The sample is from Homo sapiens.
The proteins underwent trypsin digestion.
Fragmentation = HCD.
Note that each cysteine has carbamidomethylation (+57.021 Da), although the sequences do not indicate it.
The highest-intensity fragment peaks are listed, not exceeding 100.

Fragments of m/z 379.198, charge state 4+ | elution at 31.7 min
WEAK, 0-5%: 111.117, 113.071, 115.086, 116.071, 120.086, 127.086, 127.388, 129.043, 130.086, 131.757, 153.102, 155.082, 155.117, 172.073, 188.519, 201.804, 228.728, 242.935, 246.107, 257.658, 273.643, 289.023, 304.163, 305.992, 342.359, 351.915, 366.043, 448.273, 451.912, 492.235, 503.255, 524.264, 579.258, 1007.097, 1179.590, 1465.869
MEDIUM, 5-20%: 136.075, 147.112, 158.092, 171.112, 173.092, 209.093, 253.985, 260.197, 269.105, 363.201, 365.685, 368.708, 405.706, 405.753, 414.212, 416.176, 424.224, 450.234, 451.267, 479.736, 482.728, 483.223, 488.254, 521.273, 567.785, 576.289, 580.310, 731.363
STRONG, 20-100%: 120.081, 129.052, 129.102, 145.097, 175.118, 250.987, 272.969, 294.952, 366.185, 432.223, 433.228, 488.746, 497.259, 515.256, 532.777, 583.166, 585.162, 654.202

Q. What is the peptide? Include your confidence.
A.
  KSFSAQEREYIR: 0.99

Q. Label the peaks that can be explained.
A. 175.118 y(1), 451.267 y(3), 580.310 y(4), 368.708 y(5) 2+, 433.228 y(6) 2+, 497.259 y(7) 2+, 532.777 y(8) 2+, 576.289 y(9) 2+, 363.201 b(3), 450.234 b(4), 521.273 b(5), 158.092 y(1)-NH3, 424.224 y(6)-H2O 2+, 488.254 y(7)-H2O 2+, 488.746 y(7)-NH3 2+, 524.264 y(8)-NH3 2+, 567.785 y(9)-NH3 2+, 432.223 b(4)-H2O, 503.255 b(5)-H2O, 414.212 internal QER, 416.176 internal SAQE, 120.081 imm. F, 136.075 imm. Y

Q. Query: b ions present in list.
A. b3, b4 and b5.

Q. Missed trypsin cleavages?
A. Total missed: 2 (after K1 and R8).

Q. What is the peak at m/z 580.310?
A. Ion: y(4). m/z: 580.310. Corresponds to the last 4 residues (EYIR), charge 1+.

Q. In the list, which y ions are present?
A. y1, y3, y4, y5, y6, y7, y8 and y9.